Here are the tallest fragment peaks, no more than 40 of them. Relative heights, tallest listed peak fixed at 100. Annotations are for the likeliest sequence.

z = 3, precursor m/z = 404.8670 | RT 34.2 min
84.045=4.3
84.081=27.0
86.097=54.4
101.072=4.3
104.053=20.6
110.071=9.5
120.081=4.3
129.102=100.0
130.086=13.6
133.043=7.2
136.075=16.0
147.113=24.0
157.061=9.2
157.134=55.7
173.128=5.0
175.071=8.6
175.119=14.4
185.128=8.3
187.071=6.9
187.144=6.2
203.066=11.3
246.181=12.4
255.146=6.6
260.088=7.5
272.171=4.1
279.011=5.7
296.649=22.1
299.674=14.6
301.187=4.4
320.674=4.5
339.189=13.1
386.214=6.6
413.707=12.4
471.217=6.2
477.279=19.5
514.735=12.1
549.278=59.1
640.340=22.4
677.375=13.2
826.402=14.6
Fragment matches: y1 = 175.119, y4 = 477.279, y5 = 640.340, y5^2 = 320.674, y7 = 826.402, y7^2 = 413.707, y8^2 = 471.217, y9^2 = 514.735, b2 = 185.128, a2 = 157.134, int(SDG) = 260.088, imm E-H2O = 84.045, imm K-NH3 = 84.081, imm L/I = 86.097, imm Y = 136.075
Candidates:
* AISDGEYSSKR (confidence 0.99)
Mods: none
Precursor error: +0.8 ppm
Explained intensity: 42%
Bond coverage: 6 of 10
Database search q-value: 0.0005
Observed mass: 1211.579 Da
Stretches of unproven order: A1-I2, G5-E6, S8-K10

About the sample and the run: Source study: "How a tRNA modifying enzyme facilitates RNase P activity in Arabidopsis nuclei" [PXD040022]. The biological source of the sample is Nicotiana benthamiana. Sample details: material: leaves; extract: immunoprecipitation. The enzyme used for digestion was trypsin. Mass spectrometer used: Q Exactive.